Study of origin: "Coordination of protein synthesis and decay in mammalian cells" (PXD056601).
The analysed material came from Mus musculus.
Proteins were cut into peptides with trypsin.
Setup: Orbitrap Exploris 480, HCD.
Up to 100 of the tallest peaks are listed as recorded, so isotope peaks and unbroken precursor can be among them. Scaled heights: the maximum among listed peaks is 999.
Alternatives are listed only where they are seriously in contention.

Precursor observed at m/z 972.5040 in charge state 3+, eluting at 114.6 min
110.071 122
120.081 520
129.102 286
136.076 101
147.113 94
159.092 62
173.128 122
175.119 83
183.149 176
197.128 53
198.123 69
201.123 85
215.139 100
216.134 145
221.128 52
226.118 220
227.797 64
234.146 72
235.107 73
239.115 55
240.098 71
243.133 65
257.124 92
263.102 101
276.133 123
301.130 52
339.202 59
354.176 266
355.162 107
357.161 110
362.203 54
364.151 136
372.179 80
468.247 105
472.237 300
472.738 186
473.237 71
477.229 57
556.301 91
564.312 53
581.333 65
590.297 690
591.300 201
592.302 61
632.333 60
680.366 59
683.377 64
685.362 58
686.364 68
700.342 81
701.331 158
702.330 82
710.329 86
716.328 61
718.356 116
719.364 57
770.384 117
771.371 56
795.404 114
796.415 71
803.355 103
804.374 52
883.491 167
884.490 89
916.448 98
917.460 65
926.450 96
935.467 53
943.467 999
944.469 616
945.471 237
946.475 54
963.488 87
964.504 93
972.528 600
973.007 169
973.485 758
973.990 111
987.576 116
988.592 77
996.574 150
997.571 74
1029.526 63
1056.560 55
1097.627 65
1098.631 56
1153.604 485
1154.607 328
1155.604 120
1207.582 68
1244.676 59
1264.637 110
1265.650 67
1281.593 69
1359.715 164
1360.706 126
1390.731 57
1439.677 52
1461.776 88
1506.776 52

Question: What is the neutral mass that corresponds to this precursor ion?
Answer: It comes to 2914.490 Da, via (m/z − 1.00728) × 3.

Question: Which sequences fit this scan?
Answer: SLSKPQEILTFDFQQPIPQQPMQSK [very high]

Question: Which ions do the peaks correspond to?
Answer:
Imm-F: 120.081
y1-H2O: 129.102
y1: 147.113
a2: 173.128
int. LT-H2O: 197.128
int. PQ-CO: 198.123
b2: 201.123
int. LT: 215.139
y2-H2O: 216.134
int. PQ: 226.118
y2: 234.146
int. FD-CO: 235.107
int. EI: 243.133
int. QQ: 257.124
int. FD: 263.102
int. FQ: 276.133
int. QPI: 339.202
int. QQP: 354.176
int. PQE: 355.162
int. QPM: 357.161
y3: 362.203
int. TFD: 364.151
int. PQEI: 468.247
y8^2+: 472.237
y8^2+ 13C: 472.738
y8^2+ 13C2: 473.237
int. PIPQQ: 564.312
int. PQEIL: 581.333
y5: 590.297
y5 13C: 591.300
y5 13C2: 592.302
y11-H2O^2+: 632.333
b12^2+: 680.366
y6-H2O: 700.342
y6-NH3: 701.331
y6-NH3 13C: 702.330
int. PQQPMQ: 710.329
y6: 718.356
y6 13C: 719.364
y13-NH3^2+: 770.384
b8: 883.491
b8 13C: 884.490
y8: 943.467
y8 13C: 944.469
y8 13C2: 945.471
y8 13C3: 946.475
b9: 996.574
b9 13C: 997.571
y9: 1056.560
b10: 1097.627
b10 13C: 1098.631
y10: 1153.604
y10 13C: 1154.607
y10 13C2: 1155.604
y11-NH3: 1264.637
y11-NH3 13C: 1265.650
b12: 1359.715
b13: 1506.776